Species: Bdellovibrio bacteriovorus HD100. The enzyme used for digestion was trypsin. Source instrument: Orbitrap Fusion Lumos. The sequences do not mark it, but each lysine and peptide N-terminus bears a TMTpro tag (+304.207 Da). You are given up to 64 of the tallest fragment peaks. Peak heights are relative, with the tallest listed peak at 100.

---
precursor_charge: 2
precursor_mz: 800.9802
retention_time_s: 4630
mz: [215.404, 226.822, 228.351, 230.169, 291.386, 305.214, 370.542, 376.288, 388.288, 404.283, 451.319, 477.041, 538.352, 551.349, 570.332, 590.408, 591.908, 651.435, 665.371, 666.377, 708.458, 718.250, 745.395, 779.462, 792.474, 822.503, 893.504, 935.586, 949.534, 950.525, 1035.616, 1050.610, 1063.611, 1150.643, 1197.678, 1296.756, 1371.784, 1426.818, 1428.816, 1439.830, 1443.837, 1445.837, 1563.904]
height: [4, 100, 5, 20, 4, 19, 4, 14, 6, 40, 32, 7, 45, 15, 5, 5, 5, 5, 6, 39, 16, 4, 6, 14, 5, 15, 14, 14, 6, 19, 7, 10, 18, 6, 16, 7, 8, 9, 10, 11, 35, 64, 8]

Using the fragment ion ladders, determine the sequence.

The precursor appears at m/z 800.9802 with charge 2+; its neutral mass is 1599.946 Da.

In the y series, reading runs from the C-terminus and begins at water plus a proton (19.018):
y1 451.319: +432.301 = K(+304.21)
y2 538.352: +87.033 = S
y3 651.435: +113.083 = L/I
y4 708.458: +57.023 = G
y5 822.503: +114.045 = N
y6 935.586: +113.083 = L/I
y7 1050.610: +115.024 = D
y8 1197.678: +147.068 = F
MH+ exceeds the last y ion by 403.28, corresponding to V with the terminal +304.21

b ions read from the N-terminal end; the starting point is a proton (1.007):
b1 404.283: +403.276 = V with the terminal +304.21
b2 551.349: +147.066 = F
b3 666.377: +115.028 = D
b4 779.462: +113.085 = L/I
b5 893.504: +114.042 = N
b6 950.525: +57.021 = G
b7 1063.611: +113.086 = L/I
b8 1150.643: +87.032 = S
Remainder from the last b ion to MH+ minus water: 432.30 = K(+304.21)

Peptide matched to the spectrum: VFDLNGISK, computed mass 1599.948 Da. The ladders do not distinguish L from I.

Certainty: almost certain, 99%
Assignments:
- tag ion, 305.214
- a1, 376.288
- b1, 404.283
- y1, 451.319
- y2, 538.352
- b2, 551.349
- y3, 651.435
- b3, 666.377
- y4, 708.458
- b4, 779.462
- prec-17^2, 792.474
- y5, 822.503
- b5, 893.504
- y6, 935.586
- b6, 950.525
- a7, 1035.616
- y7, 1050.610
- b7, 1063.611
- b8, 1150.643
- y8, 1197.678